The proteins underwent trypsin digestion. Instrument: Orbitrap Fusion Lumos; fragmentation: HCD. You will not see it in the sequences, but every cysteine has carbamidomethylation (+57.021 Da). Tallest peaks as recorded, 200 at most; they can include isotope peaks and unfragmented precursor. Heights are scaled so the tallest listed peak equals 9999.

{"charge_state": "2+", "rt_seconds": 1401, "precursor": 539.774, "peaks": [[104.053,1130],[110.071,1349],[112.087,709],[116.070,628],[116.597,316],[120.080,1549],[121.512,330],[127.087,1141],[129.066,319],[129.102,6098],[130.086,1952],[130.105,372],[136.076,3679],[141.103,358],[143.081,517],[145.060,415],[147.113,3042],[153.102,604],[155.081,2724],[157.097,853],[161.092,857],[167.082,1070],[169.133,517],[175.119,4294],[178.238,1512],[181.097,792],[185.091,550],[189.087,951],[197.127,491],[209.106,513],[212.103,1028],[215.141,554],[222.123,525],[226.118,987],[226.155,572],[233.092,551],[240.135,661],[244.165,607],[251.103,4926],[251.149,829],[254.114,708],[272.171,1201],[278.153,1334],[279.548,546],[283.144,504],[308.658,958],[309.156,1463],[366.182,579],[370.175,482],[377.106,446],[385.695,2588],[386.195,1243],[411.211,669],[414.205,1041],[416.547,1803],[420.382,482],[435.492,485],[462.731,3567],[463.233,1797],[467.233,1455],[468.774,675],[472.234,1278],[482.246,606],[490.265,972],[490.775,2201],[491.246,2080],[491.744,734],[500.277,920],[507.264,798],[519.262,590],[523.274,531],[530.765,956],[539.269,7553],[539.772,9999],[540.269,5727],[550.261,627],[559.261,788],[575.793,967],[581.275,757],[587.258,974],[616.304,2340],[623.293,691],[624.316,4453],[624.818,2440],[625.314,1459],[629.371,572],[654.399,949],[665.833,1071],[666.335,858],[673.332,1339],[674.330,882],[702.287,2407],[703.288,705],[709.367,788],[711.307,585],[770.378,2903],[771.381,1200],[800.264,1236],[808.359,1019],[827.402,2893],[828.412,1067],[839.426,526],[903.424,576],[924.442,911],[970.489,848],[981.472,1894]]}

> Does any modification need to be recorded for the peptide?
No, there is none to report.

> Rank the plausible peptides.
PGPGPGPGASER (prob. 90%)

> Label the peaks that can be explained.
112.087,imm. R-NH3
127.087,a2
155.081,b2
175.119,y1
212.103,GPG internal
226.118,PGA internal
308.658,y6++
309.156,b4
385.695,y8++
386.195,y8++ iso1
414.205,y9++
462.731,y10++
463.233,PGPGPG internal
491.246,y11++
491.744,y11++ iso1
519.262,y5
530.765,precursor-H2O++
539.772,precursor++
540.269,precursor++ iso1
616.304,y6
673.332,y7
674.330,y7 iso1
770.378,y8
771.381,y8 iso1
827.402,y9
828.412,y9 iso1
924.442,y10
981.472,y11

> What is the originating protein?
Asc-type amino acid transporter 1 (Slc7a10, P63115), residues 28 to 39.

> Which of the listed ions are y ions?
y1, y5, y6, y7, y8, y9, y10 and y11.

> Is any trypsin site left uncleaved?
Zero missed sites.

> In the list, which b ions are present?
b2 and b4.